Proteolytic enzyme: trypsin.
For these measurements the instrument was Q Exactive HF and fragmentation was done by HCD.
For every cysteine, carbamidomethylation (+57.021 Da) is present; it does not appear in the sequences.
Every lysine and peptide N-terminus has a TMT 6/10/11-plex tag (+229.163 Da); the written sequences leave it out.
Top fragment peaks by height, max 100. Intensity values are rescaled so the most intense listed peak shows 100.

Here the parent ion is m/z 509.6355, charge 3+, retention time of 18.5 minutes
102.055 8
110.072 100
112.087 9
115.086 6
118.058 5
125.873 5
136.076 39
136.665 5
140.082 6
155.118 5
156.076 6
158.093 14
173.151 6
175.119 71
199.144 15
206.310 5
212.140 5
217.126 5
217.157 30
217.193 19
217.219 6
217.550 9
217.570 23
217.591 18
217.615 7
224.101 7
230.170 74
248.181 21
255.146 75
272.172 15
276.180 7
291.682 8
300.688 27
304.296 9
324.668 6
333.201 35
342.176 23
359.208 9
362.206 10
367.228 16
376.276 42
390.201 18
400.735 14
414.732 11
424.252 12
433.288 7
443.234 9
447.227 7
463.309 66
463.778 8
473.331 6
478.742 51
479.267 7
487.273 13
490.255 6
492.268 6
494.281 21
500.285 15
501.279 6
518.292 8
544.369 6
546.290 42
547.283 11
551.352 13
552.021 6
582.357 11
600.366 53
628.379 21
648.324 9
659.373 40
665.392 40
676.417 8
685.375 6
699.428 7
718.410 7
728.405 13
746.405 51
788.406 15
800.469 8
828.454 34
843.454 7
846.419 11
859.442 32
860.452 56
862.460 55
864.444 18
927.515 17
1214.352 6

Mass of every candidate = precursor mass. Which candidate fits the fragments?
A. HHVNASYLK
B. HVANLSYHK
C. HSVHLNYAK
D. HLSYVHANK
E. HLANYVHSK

Best fit: E

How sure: almost certain
Ions assigned: 110.07: imm. H; 136.08: imm. Y; 230.17: tag ion; 276.18: b3 2+; 291.68: y3-H2O 2+; 300.69: y3 2+; 333.20: b4 2+; 367.23: b1; 376.28: y1; 414.73: b5 2+; 463.31: y2; 551.35: b3; 582.36: y3-H2O; 600.37: y3; 665.39: b4; 699.43: y4; 828.45: b5; 927.52: b6